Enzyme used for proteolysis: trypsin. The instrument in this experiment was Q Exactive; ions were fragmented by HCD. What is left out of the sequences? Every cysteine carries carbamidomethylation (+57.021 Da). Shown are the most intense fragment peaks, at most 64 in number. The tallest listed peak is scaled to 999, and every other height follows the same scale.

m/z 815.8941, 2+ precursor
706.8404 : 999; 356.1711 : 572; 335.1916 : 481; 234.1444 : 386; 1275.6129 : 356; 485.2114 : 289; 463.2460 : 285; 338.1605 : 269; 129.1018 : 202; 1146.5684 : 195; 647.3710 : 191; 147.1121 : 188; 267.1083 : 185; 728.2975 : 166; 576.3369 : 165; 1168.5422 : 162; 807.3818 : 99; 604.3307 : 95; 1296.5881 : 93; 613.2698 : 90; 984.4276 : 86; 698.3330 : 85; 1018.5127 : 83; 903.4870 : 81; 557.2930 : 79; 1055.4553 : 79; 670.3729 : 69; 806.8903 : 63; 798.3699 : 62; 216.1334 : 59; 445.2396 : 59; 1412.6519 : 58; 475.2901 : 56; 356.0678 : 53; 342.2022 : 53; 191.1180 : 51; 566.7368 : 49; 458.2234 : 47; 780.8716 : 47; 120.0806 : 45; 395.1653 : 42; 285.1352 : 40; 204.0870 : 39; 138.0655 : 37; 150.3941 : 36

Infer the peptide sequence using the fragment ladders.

Precursor m/z 815.8941 at 2+ works out to 1629.774 Da neutral mass.

Here is the y series, read from the C-terminus and starting from water plus a proton (19.018):
y1 147.1121: +128.0943 = K
y2 234.1444: +87.0323 = S
y3 335.1916: +101.0472 = T
y4 463.2460: +128.0544 = Q
y5 576.3369: +113.0909 = L/I
y6 647.3710: +71.0341 = A
y8 903.4870: +256.1160 = maybe Q + Q
y9 1018.5127: +115.0257 = D
y10 1146.5684: +128.0557 = Q
y11 1275.6129: +129.0445 = E
From the last y ion to the whole peptide (MH+): 355.17 = an unresolved gap

For the b series, read from the N-terminus and start from a proton (1.007):
b 356.1711: +355.1638 = an unresolved gap
b 485.2114: +129.0403 = E
b 613.2698: +128.0584 = Q
b 728.2975: +115.0277 = D
b 1055.4553: +327.1578 = an unresolved gap
b 1168.5422: +113.0869 = L/I
b 1296.5881: +128.0459 = Q
From: last b ion; to: whole peptide (MH+ - H2O); difference: 316.18 = an unresolved gap

These singly charged ions give only part of the sequence: [gap 355.1638]EQD[gap 256.1160]ALQTSK. Each L may be isoleucine.

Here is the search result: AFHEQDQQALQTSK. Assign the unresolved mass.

Gap 355.1638 -> AFH (355.164)
Gap 256.1160 -> QQ (256.117)
Calculated mass 1629.775 Da; observed 1629.774 Da.

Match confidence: 99%
Explained peaks: {"120.08": "imm F", "129.10": "y1-18", "147.11": "y1", "191.12": "a2", "216.13": "y2-18", "234.14": "y2", "267.11": "internal-HE", "285.14": "internal-FH", "335.19": "y3", "338.16": "b3-18", "356.17": "b3", "395.17": "internal-HEQ", "445.24": "y4-18", "463.25": "y4", "485.21": "b4", "576.34": "y5", "613.27": "b5", "647.37": "y6", "698.33": "y12-17^2", "706.84": "y12^2", "728.30": "b6", "806.89": "precursor-18^2", "807.38": "precursor-17^2", "903.49": "y8", "1018.51": "y9", "1055.46": "b9", "1146.57": "y10", "1168.54": "b10", "1275.61": "y11", "1296.59": "b11"}